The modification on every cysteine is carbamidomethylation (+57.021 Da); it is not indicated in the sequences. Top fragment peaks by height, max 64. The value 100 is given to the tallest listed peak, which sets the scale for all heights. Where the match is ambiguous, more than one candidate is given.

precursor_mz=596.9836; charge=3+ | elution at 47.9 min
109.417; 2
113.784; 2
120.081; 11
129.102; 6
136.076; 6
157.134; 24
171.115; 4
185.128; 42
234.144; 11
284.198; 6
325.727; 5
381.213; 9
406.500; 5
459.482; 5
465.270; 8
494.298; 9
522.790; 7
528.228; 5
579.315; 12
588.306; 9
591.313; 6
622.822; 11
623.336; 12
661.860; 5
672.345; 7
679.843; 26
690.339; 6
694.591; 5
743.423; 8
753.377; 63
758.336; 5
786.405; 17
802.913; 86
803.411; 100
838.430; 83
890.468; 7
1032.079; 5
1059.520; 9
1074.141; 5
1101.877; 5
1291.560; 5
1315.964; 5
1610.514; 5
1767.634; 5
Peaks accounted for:
803.411 y_13²⁺ M+1
802.913 y_13²⁺
838.430 y_14²⁺
753.377 y_12²⁺
185.128 b_2
679.843 y_11²⁺
157.134 a_2
786.405 y_6
623.336 y_5
120.081 immonium F
234.144 y_2
622.822 y_10²⁺
381.213 y_3
494.298 y_4
1059.520 y_8
284.198 b_3
129.102 y_1-H2O
591.313 parent-NH3³⁺
136.076 immonium Y
171.115 internal AV
Putative peptide: IAVFNGKCIYEIFSK (very high, 99%)
Theoretical neutral mass: 1787.9280 Da; Bond coverage: 11 of 14

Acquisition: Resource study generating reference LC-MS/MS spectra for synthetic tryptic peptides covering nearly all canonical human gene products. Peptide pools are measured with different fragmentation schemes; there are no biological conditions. Conditions of this sample: run type: standard. Peptide fragmentation: HCD. These are synthetic peptides, not a digest.